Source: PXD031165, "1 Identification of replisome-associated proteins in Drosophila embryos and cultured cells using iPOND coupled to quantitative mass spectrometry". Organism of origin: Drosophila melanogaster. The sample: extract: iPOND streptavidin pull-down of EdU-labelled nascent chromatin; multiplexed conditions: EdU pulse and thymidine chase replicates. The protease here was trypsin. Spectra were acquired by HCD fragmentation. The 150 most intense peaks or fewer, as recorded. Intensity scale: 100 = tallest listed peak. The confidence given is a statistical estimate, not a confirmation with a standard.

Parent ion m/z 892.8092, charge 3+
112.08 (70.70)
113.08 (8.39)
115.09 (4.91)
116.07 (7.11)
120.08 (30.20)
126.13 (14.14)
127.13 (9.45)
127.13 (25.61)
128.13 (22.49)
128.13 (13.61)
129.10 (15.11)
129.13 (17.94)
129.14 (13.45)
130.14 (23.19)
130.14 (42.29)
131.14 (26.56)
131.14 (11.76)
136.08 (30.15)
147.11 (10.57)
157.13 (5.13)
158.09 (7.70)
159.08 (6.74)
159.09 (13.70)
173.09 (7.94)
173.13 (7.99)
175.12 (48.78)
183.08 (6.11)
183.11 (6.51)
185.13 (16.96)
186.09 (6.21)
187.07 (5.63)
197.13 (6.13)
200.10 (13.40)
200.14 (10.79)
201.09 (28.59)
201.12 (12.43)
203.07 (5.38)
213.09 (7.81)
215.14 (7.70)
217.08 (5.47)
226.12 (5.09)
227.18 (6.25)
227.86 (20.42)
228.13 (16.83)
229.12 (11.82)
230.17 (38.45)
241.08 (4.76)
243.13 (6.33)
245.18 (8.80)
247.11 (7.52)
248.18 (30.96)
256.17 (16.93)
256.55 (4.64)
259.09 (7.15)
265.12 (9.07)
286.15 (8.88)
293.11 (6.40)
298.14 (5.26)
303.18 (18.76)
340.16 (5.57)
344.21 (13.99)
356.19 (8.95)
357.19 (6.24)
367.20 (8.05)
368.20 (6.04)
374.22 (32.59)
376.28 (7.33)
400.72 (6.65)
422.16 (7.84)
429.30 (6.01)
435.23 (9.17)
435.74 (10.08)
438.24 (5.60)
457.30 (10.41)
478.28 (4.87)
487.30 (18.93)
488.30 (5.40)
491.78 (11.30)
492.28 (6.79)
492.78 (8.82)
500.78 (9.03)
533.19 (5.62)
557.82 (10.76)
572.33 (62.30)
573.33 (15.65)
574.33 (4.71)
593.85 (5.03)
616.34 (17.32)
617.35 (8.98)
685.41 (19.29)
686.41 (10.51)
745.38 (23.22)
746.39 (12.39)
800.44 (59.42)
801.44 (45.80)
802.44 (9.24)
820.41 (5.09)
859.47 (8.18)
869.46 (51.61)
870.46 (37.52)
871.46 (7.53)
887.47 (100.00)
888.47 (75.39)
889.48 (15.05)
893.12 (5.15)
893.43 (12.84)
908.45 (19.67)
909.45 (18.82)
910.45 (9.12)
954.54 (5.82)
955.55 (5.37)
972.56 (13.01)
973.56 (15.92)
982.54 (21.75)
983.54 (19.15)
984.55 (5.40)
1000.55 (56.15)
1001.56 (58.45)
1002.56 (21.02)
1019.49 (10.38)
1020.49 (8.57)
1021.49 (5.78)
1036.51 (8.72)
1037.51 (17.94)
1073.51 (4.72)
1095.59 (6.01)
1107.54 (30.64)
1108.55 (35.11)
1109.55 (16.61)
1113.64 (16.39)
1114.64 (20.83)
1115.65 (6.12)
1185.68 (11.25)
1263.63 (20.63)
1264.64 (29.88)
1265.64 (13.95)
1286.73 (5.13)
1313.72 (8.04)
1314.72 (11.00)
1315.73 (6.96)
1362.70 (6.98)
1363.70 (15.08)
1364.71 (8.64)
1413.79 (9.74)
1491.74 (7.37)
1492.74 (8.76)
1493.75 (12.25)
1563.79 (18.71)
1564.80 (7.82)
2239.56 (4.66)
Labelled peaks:
y1: 175.12
y2: 303.18
y3: 374.22
y4: 487.30
y5: 616.34
y6: 745.38
y7: 908.45
y8: 1036.51
y9: 1107.54
y10: 1264.64
y11: 1363.70
y12: 1492.74
y13: 1563.79
b1: 344.21
b2: 457.30
b3: 572.33
b4: 685.41
b5: 800.44
b6: 887.47
b7: 1000.55
b8: 1113.64
b10: 1313.72
y1-NH3: 158.09
y2-NH3: 286.15
y3-NH3: 357.19
y8-NH3: 1019.49
b6-H2O: 869.46
b7-H2O: 982.54
a2: 429.30
a6: 859.47
a7: 972.56
internal IA-CO: 157.13
internal AE-CO: 173.09
internal SI-CO: 173.13
internal AE-H2O: 183.08
internal SI-H2O: 183.11
internal IA: 185.13
internal AQ: 200.10
internal AE: 201.09
internal SI: 201.12
internal DS: 203.07
internal EI-CO: 215.14
internal II: 227.18
internal LD: 229.12
internal EE-H2O: 241.08
internal EI: 243.13
internal EE: 259.09
internal YE-CO: 265.12
internal YE: 293.11
internal YEE: 422.16
immonium Y: 136.08
cleaved tag: 230.17
tag reporter: 126.13
tag reporter: 127.13
tag reporter: 127.13
tag reporter: 128.13
tag reporter: 128.13
tag reporter: 129.13
tag reporter: 129.14
tag reporter: 130.14
tag reporter: 130.14
tag reporter: 131.14
tag reporter: 131.14
y4 isotope: 488.30
b3 isotope: 573.33
b3 2nd isotope: 574.33
y5 isotope: 617.35
b4 isotope: 686.41
y6 isotope: 746.39
b5 isotope: 801.44
b5 2nd isotope: 802.44
b6-H2O isotope: 870.46
b6-H2O 2nd isotope: 871.46
b6 isotope: 888.47
b6 2nd isotope: 889.48
y7 isotope: 909.45
y7 2nd isotope: 910.45
a7 isotope: 973.56
b7-H2O isotope: 983.54
b7-H2O 2nd isotope: 984.55
b7 isotope: 1001.56
b7 2nd isotope: 1002.56
y8-NH3 isotope: 1020.49
y8-NH3 2nd isotope: 1021.49
y9 isotope: 1108.55
y9 2nd isotope: 1109.55
b8 isotope: 1114.64
b8 2nd isotope: 1115.65
y10 isotope: 1265.64
b10 isotope: 1314.72
b10 2nd isotope: 1315.73
y11 isotope: 1364.71
y12 isotope: 1493.75
y13 isotope: 1564.80
Leading candidate: [TMT6plex]-NLDLDSIIAEVR[Deamidated]AQYEEIAQR
Posterior probability: 0.90
Other possibilities: none
Modifications: a TMT 6/10/11-plex tag on the N-terminus and citrullination on R12 | Chemical formula: C113[13C]4H191N30[15N]O40 | Precursor error: +3.3 ppm | Intensity explained: 75% | Bond coverage: 20 of 20 | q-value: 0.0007 | Neutral mass: 2675.406 Da